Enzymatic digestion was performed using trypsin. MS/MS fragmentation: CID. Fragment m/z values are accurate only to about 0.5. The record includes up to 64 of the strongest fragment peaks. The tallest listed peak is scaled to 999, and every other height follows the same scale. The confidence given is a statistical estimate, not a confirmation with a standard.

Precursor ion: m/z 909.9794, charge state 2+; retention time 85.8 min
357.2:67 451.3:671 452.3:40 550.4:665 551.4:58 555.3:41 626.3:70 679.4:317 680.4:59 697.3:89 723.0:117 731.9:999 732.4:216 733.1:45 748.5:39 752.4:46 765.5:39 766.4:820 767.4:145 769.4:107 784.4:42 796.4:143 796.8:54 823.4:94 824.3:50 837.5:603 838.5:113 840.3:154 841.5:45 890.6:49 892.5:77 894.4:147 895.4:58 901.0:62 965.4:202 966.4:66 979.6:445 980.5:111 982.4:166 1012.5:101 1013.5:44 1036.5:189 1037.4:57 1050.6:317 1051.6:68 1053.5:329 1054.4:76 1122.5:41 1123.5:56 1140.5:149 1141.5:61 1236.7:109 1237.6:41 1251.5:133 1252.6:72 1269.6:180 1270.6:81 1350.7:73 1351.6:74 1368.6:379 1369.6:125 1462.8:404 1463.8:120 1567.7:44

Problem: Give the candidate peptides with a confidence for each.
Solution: NLEPEWAAAASEVK(+304.21), firm

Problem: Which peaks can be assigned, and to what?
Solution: y(11)^2 (731.9), y(4) (766.4), y(1) (451.3), y(2) (550.4), y(5) (837.5), y(7) (979.6), y(11) (1462.8), b(13) (1368.6), b(10) (1053.5), y(3) (679.4), y(8) (1050.6), b(9)-17 (965.4), b(10)-17 (1036.5), b(12) (1269.6), b(9) (982.4), b(7) (840.3), b(11) (1140.5), b(8)-17 (894.4), y(4) 13C (767.4), y(12)^2 (796.4), b(12)-18 (1251.5), b(13) 13C (1369.6), y(11) 13C (1463.8), y(11)-18^2 (723.0), y(5) 13C (838.5), y(7) 13C (980.5), y(9) (1236.7), b(6) (769.4), b(7)-17 (823.4), b(12) 13C (1270.6), b(10) 13C (1054.4), b(13)-17 (1351.6), b(13)-18 (1350.7), y(8) 13C (1051.6), b(3) (357.2), b(9)-17 13C (966.4), prec-18^2 (901.0), b(11) 13C (1141.5), y(3) 13C (680.4), y(2) 13C (551.4), b(8)-17 13C (895.4), b(10)-17 13C (1037.4), b(11)-17 (1123.5), b(7)-17 13C (824.3), y(6)-18 (890.6), b(6)-17 (752.4), b(7) 13C (841.5), y(9) 13C (1237.6), a(5) (555.3), b(11)-18 (1122.5), y(1) 13C (452.3), y(4)-18 (748.5)

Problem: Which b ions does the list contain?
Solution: b3, b6, b7, b9, b10, b11, b12 and b13.

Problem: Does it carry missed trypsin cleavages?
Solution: There are none.

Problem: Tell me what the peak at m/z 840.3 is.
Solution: Ion b(7) is the peak at m/z 840.3: the first 7 residues (NLEPEWA), charge 1+.